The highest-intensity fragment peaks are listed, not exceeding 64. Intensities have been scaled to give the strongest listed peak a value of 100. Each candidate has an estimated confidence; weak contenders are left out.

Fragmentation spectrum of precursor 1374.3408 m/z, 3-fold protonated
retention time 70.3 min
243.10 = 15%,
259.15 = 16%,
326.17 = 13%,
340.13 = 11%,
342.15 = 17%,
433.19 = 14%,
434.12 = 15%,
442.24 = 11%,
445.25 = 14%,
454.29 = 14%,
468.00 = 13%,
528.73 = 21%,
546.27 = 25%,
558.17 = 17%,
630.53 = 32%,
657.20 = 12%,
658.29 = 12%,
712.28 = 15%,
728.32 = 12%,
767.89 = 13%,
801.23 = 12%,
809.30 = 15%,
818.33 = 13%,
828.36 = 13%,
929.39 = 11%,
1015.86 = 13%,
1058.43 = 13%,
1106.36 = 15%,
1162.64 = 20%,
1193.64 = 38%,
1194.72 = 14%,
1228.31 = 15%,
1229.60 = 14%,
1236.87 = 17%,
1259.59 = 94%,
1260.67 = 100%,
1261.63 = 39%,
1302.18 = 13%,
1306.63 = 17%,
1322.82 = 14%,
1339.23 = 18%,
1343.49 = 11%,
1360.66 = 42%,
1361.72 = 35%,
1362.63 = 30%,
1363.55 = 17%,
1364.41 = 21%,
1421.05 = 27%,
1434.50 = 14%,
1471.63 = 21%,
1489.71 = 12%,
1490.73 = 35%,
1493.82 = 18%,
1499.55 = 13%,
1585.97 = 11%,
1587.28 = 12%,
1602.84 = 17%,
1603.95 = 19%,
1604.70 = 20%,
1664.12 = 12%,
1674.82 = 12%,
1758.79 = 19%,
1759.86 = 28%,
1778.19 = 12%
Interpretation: VLESEVAGTAQC[Carbamidomethyl]EGLETQETEVGVIETPGTETEVLGTQK at M+2 - fairly confident
Molecular formula: C172H284N44O70S | Monoisotopic mass: 4117.9737 Da | Matched intensity: 34% | Bond coverage: 12 of 38 | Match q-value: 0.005 | From protein: EH domain-binding protein 1-like protein 1 (EHBP1L1, Q8N3D4) | Stretches of unproven order: V1-E3, S4-E5, G8-V22, G23-V24, G29-V34, G36-K39
What each peak is: y4 433.19, y5 546.27, y11 1162.64, y12 1259.59, y12(2+) 630.53, y13 1360.66, y14 1489.71, y15 1602.84, y17 1758.79, b3 342.15, b5 558.17, b6 657.20, b7 728.32, y14-H2O 1471.63, b25-H2O(2+) 1306.63, y18(2+) or a10 929.39, y13 M+1 1361.72, y15 M+1 1603.95

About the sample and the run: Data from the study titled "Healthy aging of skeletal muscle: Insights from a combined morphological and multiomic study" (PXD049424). Source species: Homo sapiens. Sample conditions: material: skeletal muscle biopsy; clinical group: healthy (no neuromuscular disorder); extract: whole tissue protein lysate, tryptic digest. Peptides were produced with trypsin as the protease. How were the spectra acquired? On Orbitrap Fusion Lumos, using HCD. Fragment masses are of low resolution, good to about 0.5 m/z.